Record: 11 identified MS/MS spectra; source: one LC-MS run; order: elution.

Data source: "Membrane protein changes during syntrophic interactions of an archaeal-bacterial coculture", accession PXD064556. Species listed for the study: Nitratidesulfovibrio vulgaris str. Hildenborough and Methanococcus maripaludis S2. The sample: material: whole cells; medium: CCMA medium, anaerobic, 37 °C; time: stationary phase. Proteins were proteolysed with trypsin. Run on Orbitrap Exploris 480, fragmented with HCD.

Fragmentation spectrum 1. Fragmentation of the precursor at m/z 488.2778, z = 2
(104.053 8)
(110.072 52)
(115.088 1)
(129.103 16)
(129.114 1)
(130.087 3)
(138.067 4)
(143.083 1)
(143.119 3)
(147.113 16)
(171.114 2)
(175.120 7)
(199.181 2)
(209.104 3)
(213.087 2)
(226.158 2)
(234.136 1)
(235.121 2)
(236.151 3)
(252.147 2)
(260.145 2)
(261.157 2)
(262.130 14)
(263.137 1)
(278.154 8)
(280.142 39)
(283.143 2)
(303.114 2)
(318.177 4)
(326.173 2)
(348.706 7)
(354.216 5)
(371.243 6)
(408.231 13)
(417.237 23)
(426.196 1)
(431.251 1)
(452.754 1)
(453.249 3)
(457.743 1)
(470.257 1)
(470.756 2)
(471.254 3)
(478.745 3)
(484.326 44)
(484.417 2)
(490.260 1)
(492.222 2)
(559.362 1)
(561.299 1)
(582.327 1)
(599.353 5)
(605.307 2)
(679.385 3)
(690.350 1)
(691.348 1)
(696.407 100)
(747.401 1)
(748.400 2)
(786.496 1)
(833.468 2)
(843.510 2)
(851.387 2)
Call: AAHPDIPVR
Confidence: very strong, 99%
Organism: Nitratidesulfovibrio vulgaris
Explained peaks: 110.072 imm H, 115.088 a2, 129.114 imm R, 143.083 b2, 175.120 y1, 209.104 internal AH, 213.087 internal PD, 235.121 internal HP, 252.147 a3, 262.130 b3-H2O, 280.142 b3, 326.173 internal PDI, 348.706 y6^2+, 354.216 y3-NH3, 371.243 y3, 408.231 y7-H2O^2+, 417.237 y7^2+, 452.754 y8^2+, 484.326 y4, 492.222 b5, 582.327 y5-NH3, 599.353 y5, 605.307 b6, 679.385 y6-NH3, 696.407 y6, 833.468 y7

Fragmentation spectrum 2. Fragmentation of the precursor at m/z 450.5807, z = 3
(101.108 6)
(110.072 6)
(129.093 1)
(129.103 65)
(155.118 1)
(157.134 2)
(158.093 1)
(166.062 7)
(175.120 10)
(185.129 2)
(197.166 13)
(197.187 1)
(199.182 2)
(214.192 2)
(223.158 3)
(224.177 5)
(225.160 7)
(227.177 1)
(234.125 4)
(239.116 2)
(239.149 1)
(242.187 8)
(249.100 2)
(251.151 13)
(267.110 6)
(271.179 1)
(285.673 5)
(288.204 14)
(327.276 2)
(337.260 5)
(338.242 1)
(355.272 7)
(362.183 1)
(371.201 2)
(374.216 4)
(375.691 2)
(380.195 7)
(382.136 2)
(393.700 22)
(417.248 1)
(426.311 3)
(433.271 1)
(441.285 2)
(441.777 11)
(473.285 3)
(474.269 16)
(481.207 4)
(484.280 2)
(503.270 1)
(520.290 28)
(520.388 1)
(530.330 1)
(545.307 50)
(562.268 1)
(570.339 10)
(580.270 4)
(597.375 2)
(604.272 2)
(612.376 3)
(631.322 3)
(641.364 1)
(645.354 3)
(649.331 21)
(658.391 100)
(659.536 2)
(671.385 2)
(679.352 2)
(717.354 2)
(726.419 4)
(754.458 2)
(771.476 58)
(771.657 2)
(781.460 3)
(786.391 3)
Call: EHDVVVTPVAQR
Confidence: strong, 90%
Organism: Nitratidesulfovibrio vulgaris
Explained peaks: 110.072 imm H, 158.093 y1-NH3, 175.120 y1, 239.116 a2, 249.100 b2-H2O, 267.110 b2, 285.673 y5^2+, 374.216 y3, 382.136 b3, 473.285 y4, 481.207 b4, 562.268 b5-H2O, 570.339 y5, 580.270 b5, 671.385 y6
Looks chimeric with: KLIAGELR [z=2] - 242.187 b2, 288.204 y2, 355.272 b3, 417.248 y3, 426.311 b4, 474.269 y4, 545.307 y5, 612.376 b6, 658.391 y6, 771.476 y7

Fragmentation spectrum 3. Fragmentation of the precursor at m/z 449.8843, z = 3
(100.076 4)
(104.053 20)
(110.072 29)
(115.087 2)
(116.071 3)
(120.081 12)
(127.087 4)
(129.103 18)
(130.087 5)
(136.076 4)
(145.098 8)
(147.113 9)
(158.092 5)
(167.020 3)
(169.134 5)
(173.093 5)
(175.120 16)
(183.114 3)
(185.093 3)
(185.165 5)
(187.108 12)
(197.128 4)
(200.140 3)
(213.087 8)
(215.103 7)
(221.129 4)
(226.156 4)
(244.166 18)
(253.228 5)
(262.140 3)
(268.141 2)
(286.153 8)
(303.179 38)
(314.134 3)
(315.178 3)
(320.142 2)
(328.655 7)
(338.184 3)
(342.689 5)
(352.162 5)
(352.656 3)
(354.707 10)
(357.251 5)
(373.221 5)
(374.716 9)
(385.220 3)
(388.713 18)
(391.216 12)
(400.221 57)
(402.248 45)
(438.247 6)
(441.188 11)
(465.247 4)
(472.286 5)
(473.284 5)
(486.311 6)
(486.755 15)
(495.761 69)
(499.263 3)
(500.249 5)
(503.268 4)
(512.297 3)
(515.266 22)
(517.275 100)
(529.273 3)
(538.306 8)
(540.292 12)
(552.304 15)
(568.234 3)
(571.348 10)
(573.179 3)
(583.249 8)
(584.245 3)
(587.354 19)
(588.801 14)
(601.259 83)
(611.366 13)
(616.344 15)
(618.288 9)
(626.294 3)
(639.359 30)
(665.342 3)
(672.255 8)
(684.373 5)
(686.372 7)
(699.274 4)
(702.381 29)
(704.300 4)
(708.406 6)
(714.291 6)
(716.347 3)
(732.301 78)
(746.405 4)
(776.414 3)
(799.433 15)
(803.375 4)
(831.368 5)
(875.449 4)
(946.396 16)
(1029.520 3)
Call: EREADMVDVGAR
Confidence: very strong, 99%
Organism: Nitratidesulfovibrio vulgaris
Explained peaks: 104.053 imm M, 158.092 y1-NH3, 175.120 y1, 268.141 b2-H2O, 286.153 b2, 303.179 y3, 385.220 y4-NH3, 402.248 y4, 499.263 y5-H2O, 500.249 y5-NH3, 517.275 y5, 583.249 b5-H2O, 601.259 b5, 616.344 y6, 714.291 b6-H2O, 732.301 b6, 803.375 a7, 831.368 b7, 946.396 b8
Looks chimeric with: TGRPGAVHVDLPK [z=3] - 147.113 y1, 244.166 y2, 315.178 b3, 357.251 y3, 540.292 b6, 571.348 y5, 639.359 b7, 708.406 y6, 776.414 b8

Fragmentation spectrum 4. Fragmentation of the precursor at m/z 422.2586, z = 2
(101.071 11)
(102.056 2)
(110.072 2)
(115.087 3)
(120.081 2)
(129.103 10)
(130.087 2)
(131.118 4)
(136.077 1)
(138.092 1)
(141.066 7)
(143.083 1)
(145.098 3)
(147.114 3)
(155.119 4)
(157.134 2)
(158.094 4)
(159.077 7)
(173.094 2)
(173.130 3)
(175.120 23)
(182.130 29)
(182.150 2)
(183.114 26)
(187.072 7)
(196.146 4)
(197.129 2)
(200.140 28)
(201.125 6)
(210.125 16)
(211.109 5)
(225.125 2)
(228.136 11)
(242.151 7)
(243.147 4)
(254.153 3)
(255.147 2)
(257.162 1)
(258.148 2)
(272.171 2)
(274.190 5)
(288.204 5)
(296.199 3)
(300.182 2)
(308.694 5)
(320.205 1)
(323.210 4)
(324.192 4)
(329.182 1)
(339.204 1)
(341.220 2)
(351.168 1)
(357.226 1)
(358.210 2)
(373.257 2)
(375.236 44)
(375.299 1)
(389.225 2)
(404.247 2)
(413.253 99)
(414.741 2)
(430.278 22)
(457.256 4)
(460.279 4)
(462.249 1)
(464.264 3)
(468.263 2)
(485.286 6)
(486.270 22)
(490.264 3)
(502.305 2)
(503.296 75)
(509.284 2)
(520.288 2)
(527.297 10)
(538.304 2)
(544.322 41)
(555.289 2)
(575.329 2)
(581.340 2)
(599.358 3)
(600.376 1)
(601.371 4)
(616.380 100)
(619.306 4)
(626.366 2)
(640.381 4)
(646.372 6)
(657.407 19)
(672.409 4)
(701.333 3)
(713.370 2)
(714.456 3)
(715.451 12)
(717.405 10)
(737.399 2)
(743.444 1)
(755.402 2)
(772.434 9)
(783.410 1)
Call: QVIQSLR
Confidence: very strong, 99%
Organism: Nitratidesulfovibrio vulgaris
Explained peaks: 101.071 a1, 158.094 y1-NH3, 173.130 internal SL-CO, 175.120 y1, 183.114 internal SL-H2O, 200.140 a2, 201.125 internal SL, 210.125 b2-H2O, 211.109 b2-NH3, 228.136 b2, 242.151 internal IQ, 243.147 y4-H2O^2+, 288.204 y2, 300.182 y5-NH3^2+, 308.694 y5^2+, 323.210 b3-H2O, 324.192 b3-NH3, 329.182 internal IQS, 341.220 b3, 357.226 y3-H2O, 358.210 y3-NH3, 375.236 y3, 413.253 precursor-H2O^2+, 485.286 y4-H2O, 486.270 y4-NH3, 503.296 y4, 538.304 b5-H2O, 599.358 y5-NH3, 616.380 y5, 715.451 y6
Looks chimeric with: ADLNGVVR [z=2] - 187.072 b2, 274.190 y2, 373.257 y3, 430.278 y4, 544.322 y5, 657.407 y6, 772.434 y7

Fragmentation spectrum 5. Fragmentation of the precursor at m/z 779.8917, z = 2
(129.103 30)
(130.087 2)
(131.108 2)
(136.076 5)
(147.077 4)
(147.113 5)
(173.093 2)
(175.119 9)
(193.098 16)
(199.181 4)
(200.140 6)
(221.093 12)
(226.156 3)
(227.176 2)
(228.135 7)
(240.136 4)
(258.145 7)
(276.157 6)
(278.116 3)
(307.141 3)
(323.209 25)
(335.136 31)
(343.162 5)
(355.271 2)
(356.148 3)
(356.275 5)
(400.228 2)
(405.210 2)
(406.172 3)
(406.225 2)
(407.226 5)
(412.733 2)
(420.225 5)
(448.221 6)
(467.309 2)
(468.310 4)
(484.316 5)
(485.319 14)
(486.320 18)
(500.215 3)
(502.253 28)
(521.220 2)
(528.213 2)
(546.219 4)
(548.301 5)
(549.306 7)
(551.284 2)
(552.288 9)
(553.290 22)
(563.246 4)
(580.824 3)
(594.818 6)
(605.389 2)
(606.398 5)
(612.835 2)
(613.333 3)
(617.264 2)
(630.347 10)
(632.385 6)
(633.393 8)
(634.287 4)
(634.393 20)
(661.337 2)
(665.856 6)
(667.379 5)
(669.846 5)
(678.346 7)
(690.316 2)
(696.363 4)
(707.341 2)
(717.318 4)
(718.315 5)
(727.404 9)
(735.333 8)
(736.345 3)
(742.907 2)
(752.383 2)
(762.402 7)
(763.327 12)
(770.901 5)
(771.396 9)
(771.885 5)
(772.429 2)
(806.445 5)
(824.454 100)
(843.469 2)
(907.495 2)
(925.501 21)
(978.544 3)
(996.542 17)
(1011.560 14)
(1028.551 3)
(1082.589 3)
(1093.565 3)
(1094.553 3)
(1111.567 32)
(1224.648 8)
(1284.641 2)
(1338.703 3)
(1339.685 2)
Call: GYNLDATPPKPEEK
Confidence: very strong, 99%
Organism: Nitratidesulfovibrio vulgaris
Explained peaks: 129.103 y1-H2O, 130.087 y1-NH3, 136.076 imm Y, 147.113 y1, 173.093 internal AT, 193.098 a2, 200.140 internal NL-CO, 221.093 b2, 226.156 internal PK, 228.135 internal NL, 258.145 y2-H2O, 276.157 y2, 278.116 internal YN, 307.141 a3, 323.209 internal PPK, 335.136 b3, 343.162 internal NLD, 356.148 internal PEE, 412.733 y7^2+, 420.225 a4, 448.221 b4, 502.253 y4, 546.219 b5-NH3, 549.306 internal PPKPE, 563.246 b5, 612.835 y11^2+, 613.333 y11^2+ 13C, 617.264 b6-NH3, 630.347 y5, 634.287 b6, 661.337 y12-NH3^2+, 669.846 y12^2+, 678.346 internal PPKPEE, 707.341 a7, 717.318 b7-H2O, 718.315 b7-NH3, 727.404 y6, 735.333 b7, 806.445 y7-H2O, 824.454 y7, 907.495 y8-H2O, 925.501 y8, 996.542 y9, 1093.565 y10-H2O, 1111.567 y10, 1224.648 y11, 1338.703 y12

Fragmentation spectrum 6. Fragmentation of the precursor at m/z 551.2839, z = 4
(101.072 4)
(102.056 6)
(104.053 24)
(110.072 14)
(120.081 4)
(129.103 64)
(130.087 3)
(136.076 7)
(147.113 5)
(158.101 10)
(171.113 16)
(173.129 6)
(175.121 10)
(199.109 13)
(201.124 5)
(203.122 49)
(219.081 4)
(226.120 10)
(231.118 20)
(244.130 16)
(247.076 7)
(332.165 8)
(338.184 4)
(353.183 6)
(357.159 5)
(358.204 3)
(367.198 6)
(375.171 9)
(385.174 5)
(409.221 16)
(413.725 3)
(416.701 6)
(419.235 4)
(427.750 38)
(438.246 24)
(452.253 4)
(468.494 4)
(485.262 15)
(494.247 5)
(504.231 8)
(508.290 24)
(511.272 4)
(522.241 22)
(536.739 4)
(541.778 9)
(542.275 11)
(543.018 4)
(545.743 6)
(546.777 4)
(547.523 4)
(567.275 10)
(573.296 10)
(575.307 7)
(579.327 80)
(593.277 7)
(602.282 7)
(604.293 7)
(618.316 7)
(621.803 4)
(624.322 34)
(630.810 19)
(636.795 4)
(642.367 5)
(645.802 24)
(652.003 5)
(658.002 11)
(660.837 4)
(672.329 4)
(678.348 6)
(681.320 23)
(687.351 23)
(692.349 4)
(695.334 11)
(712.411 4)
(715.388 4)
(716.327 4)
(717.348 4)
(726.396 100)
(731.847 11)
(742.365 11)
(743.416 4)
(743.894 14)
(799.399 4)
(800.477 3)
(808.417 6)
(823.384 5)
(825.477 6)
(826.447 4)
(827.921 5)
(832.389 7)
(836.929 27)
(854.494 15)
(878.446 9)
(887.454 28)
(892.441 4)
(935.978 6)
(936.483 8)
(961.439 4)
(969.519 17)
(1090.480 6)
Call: MVTPTGEIIDVERADHPGHK
Confidence: very strong, 99%
Organism: Nitratidesulfovibrio vulgaris
Explained peaks: 102.056 imm E, 104.053 imm M, 110.072 imm H, 129.103 y1-H2O, 130.087 y1-NH3, 147.113 y1, 203.122 a2, 231.118 b2, 332.165 b3, 385.174 internal PTGE, 438.246 y4, 468.494 y17^4+, 546.777 precursor-H2O^4+, 573.296 y10^2+, 575.307 y5, 621.803 y11-H2O^2+, 624.322 y17^3+, 630.810 y11^2+, 658.002 y18^3+, 672.329 y6-H2O, 678.348 y12-H2O^2+, 687.351 y12^2+, 716.327 b7, 743.894 y13^2+, 808.417 y14^2+, 827.921 y15-H2O^2+, 836.929 y15^2+, 878.446 y16-H2O^2+, 887.454 y16^2+, 935.978 y17^2+, 936.483 y17^2+ 13C
Looks chimeric with: KRDLETTASIEEHQFMNR [z=4] - 175.121 y1, 567.275 y4, 695.334 y5, 832.389 y6, 961.439 y7, 1090.480 y8

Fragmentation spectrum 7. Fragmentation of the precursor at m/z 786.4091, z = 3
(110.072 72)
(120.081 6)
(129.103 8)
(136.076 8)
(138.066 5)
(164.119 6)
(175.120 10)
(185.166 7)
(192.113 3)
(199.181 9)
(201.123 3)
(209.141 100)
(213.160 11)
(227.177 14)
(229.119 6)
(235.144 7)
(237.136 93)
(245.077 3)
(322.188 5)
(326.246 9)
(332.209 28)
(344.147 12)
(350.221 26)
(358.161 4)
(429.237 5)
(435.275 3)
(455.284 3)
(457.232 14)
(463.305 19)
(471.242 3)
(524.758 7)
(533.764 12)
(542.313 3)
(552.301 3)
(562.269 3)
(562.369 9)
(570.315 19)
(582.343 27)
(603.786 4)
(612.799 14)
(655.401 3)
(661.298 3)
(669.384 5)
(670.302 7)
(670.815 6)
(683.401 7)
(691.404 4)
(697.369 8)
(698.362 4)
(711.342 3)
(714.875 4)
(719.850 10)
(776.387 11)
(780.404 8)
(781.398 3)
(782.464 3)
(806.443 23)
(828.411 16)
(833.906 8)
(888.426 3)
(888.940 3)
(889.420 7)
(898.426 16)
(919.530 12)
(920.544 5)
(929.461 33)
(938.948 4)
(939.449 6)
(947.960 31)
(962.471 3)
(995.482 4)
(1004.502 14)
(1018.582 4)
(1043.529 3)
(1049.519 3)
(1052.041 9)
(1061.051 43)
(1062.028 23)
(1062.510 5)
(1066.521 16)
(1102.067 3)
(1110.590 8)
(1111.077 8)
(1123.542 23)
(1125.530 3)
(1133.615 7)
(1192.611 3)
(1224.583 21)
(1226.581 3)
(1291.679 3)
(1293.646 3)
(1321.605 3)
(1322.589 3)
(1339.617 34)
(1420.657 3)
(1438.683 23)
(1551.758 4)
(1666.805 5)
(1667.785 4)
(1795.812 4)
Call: HVLIVEDIVDTGHTMDFLFR
Confidence: very strong, 99%
Organism: Nitratidesulfovibrio vulgaris
Explained peaks: 110.072 imm H, 120.081 imm F, 175.120 y1, 185.166 internal VL-CO, 199.181 internal LI-CO, 201.123 internal VE-CO, 209.141 a2, 213.160 internal VL, 227.177 internal LI, 229.119 internal VE, 237.136 b2, 245.077 internal ED, 322.188 y2, 326.246 internal VLI, 332.209 b3-H2O, 344.147 internal VED, 350.221 b3, 358.161 internal EDI, 429.237 internal IVDT, 435.275 y3, 457.232 internal IVED, 463.305 b4, 524.758 y8-H2O^2+, 533.764 y8^2+, 562.269 y9^2+, 562.369 b5, 582.343 y4, 603.786 y10-H2O^2+, 612.799 y10^2+, 661.298 y11-H2O^2+, 670.302 y11^2+, 697.369 y5, 711.342 y12-NH3^2+, 714.875 b13^2+, 719.850 y12^2+, 776.387 y13^2+, 780.404 precursor-H2O^3+, 806.443 b7, 828.411 y6, 833.906 y14^2+, 888.426 b16^2+, 889.420 y15-H2O^2+, 898.426 y15^2+, 919.530 b8, 929.461 y7, 938.948 y16-H2O^2+, 939.449 y16-NH3^2+, 947.960 y16^2+, 995.482 y17-H2O^2+, 1004.502 y17^2+, 1018.582 b9, 1052.041 y18-H2O^2+, 1061.051 y18^2+, 1066.521 y8, 1102.067 y19-NH3^2+, 1110.590 y19^2+, 1123.542 y9, 1133.615 b10, 1224.583 y10, 1291.679 b12, 1321.605 y11-H2O, 1322.589 y11-NH3, 1339.617 y11, 1420.657 y12-H2O, 1438.683 y12, 1551.758 y13, 1666.805 y14

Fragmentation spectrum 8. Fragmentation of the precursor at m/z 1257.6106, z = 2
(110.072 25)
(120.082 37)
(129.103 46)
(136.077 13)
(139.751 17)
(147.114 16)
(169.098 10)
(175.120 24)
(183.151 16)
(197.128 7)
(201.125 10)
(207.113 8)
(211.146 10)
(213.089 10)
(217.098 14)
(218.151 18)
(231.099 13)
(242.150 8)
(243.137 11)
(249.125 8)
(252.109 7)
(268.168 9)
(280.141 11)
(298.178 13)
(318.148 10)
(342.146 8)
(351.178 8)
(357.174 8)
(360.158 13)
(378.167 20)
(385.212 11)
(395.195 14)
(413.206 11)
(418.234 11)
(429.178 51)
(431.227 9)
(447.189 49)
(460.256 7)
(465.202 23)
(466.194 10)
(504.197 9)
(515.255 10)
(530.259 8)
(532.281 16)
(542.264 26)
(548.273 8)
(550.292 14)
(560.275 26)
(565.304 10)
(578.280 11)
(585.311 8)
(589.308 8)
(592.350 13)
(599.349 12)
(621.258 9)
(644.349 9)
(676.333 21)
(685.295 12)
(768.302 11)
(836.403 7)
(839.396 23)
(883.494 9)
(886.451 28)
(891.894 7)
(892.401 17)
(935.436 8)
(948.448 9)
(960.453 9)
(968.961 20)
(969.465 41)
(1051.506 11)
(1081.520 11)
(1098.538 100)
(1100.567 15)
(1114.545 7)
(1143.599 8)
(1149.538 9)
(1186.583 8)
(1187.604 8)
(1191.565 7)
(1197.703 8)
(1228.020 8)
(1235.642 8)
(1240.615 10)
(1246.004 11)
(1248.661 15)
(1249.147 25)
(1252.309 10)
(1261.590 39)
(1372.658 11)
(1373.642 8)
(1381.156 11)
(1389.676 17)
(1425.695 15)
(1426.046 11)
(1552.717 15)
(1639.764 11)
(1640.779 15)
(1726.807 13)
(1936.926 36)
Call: ETFSLPLSSYQYPDYMNFIAK
Confidence: very strong, 99%
Organism: Nitratidesulfovibrio vulgaris
Explained peaks: 120.082 imm F, 129.103 y1-H2O, 136.077 imm Y, 147.114 y1, 201.125 y2-NH3, 213.089 b2-H2O, 218.151 y2, 231.099 b2, 298.178 internal SLP, 360.158 b3-H2O, 378.167 b3, 385.212 internal PLSS, 447.189 b4-H2O, 465.202 b4, 466.194 internal SSYQ, 548.273 internal PLSSY, 550.292 a5, 560.275 b5-H2O, 578.280 b5, 592.350 y5, 676.333 internal PLSSYQ, 768.302 internal PDYMNF, 886.451 y7, 960.453 y16-NH3^2+, 968.961 y16^2+, 969.465 y16^2+ 13C, 1081.520 y9-NH3, 1098.538 y9, 1261.590 y10, 1372.658 y11-NH3, 1389.676 y11, 1552.717 y12, 1639.764 y13, 1640.779 y13 13C, 1726.807 y14, 1936.926 y16

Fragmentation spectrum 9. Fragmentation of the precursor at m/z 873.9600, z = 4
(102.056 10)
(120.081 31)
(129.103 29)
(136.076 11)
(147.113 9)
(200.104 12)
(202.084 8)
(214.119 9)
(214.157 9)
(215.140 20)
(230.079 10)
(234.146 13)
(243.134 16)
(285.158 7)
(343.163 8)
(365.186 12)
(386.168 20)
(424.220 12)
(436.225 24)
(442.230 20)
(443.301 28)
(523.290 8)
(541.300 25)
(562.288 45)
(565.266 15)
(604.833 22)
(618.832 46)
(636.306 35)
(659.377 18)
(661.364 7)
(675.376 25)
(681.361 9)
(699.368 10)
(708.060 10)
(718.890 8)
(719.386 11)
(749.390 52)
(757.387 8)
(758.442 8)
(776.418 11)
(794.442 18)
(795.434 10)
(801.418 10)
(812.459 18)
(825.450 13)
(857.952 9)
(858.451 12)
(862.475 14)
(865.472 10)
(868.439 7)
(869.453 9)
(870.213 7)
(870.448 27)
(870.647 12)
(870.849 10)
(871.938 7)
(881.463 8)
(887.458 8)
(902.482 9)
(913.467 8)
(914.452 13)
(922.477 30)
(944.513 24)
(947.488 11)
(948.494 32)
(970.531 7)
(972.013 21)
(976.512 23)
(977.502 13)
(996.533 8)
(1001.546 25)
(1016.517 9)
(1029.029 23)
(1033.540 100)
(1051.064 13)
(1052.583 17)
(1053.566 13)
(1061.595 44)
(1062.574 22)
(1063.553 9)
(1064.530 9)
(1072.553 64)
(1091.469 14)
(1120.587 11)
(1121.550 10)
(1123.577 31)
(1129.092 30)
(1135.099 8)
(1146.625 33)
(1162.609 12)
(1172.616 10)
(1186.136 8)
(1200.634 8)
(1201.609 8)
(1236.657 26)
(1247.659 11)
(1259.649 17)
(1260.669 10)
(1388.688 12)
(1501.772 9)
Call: KKLSFSSSEEIISNVENVLESVEGEVSEPAKK
Confidence: very strong, 99%
Organism: Methanococcus maripaludis
Explained peaks: 102.056 imm E, 120.081 imm F, 129.103 b2^2+, 147.113 y1, 202.084 internal SN, 214.119 internal NV, 343.163 internal NVE, 443.301 y4, 562.288 b10^2+, 618.832 b11^2+, 659.377 y6, 675.376 b12^2+, 718.890 b13^2+, 719.386 b13^2+ 13C, 758.442 y7, 825.450 b15^2+, 857.952 y16^2+, 858.451 y16^2+ 13C, 865.472 b8, 869.453 b24^3+, 870.448 y8-NH3, 881.463 b16-NH3^2+, 913.467 y17-H2O^2+, 922.477 y17^2+, 944.513 y9, 972.013 y18^2+, 976.512 b9-H2O, 977.502 b9-NH3, 996.533 b18^2+, 1029.029 y19^2+, 1063.553 y20-H2O^2+, 1072.553 y20^2+, 1120.587 y21-NH3^2+, 1123.577 b10, 1129.092 y21^2+, 1172.616 y11, 1201.609 b22-H2O^2+, 1236.657 b11, 1259.649 y12, 1388.688 y13, 1501.772 y14
Looks chimeric with: EIAQVGTISANSDSTIGNIIAEAMSK [z=3] - 234.146 y2, 243.134 b2, 365.186 y3, 436.225 y4, 442.230 b4, 541.300 b5, 565.266 y5, 636.306 y6, 699.368 b7, 749.390 y7, 812.459 b8, 862.475 y8, 970.531 b10, 1033.540 y10, 1146.625 y11

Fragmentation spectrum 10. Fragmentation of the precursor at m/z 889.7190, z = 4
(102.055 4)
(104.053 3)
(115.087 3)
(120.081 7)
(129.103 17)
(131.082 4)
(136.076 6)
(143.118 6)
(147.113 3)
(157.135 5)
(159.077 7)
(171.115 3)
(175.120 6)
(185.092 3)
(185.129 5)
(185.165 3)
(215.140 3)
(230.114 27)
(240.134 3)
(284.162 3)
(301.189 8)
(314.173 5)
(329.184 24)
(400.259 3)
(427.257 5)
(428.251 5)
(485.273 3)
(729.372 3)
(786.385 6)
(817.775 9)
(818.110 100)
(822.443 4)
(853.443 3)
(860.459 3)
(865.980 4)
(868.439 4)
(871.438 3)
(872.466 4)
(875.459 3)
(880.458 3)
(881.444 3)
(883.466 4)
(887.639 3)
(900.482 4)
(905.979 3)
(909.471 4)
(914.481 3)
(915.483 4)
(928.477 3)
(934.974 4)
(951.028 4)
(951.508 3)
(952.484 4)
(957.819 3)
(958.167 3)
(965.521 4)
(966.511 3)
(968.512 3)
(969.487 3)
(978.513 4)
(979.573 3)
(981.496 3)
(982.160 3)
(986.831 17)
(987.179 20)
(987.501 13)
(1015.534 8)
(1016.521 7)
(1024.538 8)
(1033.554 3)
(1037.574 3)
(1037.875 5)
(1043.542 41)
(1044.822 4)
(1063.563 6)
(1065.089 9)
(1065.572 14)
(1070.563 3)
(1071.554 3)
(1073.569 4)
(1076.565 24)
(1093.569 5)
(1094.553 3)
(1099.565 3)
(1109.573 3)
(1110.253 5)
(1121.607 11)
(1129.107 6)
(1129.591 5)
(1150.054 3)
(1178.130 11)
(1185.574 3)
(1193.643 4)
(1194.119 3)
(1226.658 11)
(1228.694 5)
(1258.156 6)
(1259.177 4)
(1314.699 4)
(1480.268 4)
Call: SAAVVGISENIEEAEKIAQKAIENFKGEVYYR
Confidence: very strong, 99%
Organism: Methanococcus maripaludis
Explained peaks: 102.055 imm E, 120.081 imm F, 131.082 a2, 136.076 imm Y, 159.077 b2, 175.120 y1, 230.114 b3, 301.189 a4, 314.173 internal AIE, 329.184 b4, 400.259 a5, 428.251 b5, 485.273 b6, 786.385 y6, 881.444 b25^3+, 900.482 a10, 914.481 y7, 915.483 y7 13C, 928.477 b10, 957.819 y24^3+, 986.831 y25^3+, 1024.538 y26^3+, 1043.542 y27^3+, 1073.569 b30^3+, 1076.565 y28^3+, 1093.569 y18^2+, 1109.573 y29^3+, 1129.107 y19^2+, 1193.643 y20^2+, 1258.156 y21^2+, 1314.699 y22^2+

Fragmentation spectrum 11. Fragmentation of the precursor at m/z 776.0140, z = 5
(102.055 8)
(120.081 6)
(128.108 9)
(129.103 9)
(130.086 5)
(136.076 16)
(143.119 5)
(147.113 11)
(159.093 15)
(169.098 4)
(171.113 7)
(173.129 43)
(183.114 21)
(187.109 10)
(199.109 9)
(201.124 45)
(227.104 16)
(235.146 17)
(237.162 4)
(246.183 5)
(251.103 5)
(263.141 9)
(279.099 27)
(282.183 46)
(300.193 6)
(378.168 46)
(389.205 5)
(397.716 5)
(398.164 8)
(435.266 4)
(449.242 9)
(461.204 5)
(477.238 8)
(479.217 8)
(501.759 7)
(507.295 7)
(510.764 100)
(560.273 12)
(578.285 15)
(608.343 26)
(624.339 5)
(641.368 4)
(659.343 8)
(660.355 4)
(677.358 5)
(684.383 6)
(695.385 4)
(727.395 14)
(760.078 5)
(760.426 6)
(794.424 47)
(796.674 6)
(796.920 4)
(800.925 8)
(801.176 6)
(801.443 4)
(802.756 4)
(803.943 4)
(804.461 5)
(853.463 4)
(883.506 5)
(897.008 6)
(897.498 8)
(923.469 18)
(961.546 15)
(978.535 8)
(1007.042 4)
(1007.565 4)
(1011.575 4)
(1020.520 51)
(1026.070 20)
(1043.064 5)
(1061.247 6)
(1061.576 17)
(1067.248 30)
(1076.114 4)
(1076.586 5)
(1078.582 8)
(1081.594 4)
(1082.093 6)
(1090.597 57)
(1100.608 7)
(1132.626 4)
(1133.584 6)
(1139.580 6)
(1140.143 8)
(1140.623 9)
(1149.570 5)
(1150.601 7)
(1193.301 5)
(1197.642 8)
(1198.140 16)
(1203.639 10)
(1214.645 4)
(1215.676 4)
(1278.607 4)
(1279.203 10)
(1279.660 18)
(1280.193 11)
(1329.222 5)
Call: VTVYDVPANDLIAKLAEKLKEMGVEEPEWTNFVK
Confidence: strong, 90%
Organism: Methanococcus maripaludis
Explained peaks: 102.055 imm E, 120.081 imm F, 129.103 y1-H2O, 130.086 y1-NH3, 136.076 imm Y, 147.113 y1, 159.093 imm W, 169.098 internal PA, 173.129 a2, 183.114 b2-H2O, 199.109 internal EP-CO, 201.124 b2, 227.104 internal EP, 235.146 internal VY-CO, 246.183 y2, 251.103 internal YD-CO, 263.141 internal VY, 279.099 internal YD, 282.183 b3-H2O, 300.193 b3, 378.168 internal VYD, 389.205 y6-NH3^2+, 397.716 y6^2+, 477.238 internal VYDV, 479.217 internal TVYD, 501.759 y8-H2O^2+, 507.295 y4, 510.764 y8^2+, 560.273 b5-H2O, 578.285 b5, 608.343 y5, 624.339 internal PANDLI, 659.343 b6-H2O, 677.358 b6, 794.424 y6, 923.469 y7, 1020.520 y8, 1149.570 y9, 1278.607 y10